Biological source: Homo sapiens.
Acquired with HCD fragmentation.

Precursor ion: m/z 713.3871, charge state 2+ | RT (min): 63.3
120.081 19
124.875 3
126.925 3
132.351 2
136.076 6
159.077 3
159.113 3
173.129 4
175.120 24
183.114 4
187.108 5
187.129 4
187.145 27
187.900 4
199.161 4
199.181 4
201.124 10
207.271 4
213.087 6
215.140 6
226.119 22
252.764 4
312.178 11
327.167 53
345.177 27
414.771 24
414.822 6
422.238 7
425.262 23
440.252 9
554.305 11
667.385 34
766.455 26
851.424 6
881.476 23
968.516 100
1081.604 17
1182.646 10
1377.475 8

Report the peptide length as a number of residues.
It contains 13 residues.

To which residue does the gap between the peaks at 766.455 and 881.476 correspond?
Between the peaks lies a gap of 115.021, matching aspartate (D), for which the residue mass is 115.027.

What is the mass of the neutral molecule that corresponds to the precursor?
By the relation M = (m/z − 1.00728) × 2, M is 1424.760 Da.

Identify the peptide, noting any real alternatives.
GSVTISDVLEIHR
Estimated probability: 99%

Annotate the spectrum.
int. SV-28 at 159.11, int. VT-28 at 173.13, y1 at 175.12, int. VT-18 at 183.11, int. SV at 187.11, int. TI-28 at 187.15, int. VT at 201.12, int. TI at 215.14, b3-18 at 226.12, y2 at 312.18, b4-18 at 327.17, b4 at 345.18, y3 at 425.26, b5-18 at 440.25, y4 at 554.31, y5 at 667.39, y6 at 766.46, y7 at 881.48, y8 at 968.52, y9 at 1081.60, y10 at 1182.65

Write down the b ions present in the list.
b4.

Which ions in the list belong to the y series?
y1, y2, y3, y4, y5, y6, y7, y8, y9 and y10.

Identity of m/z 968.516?
That peak, m/z 968.516, is y8: the last 8 residues (SDVLEIHR), charge 1+.

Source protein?
Protein adenylyltransferase FICD (FICD, Q9BVA6), residues 283 to 295.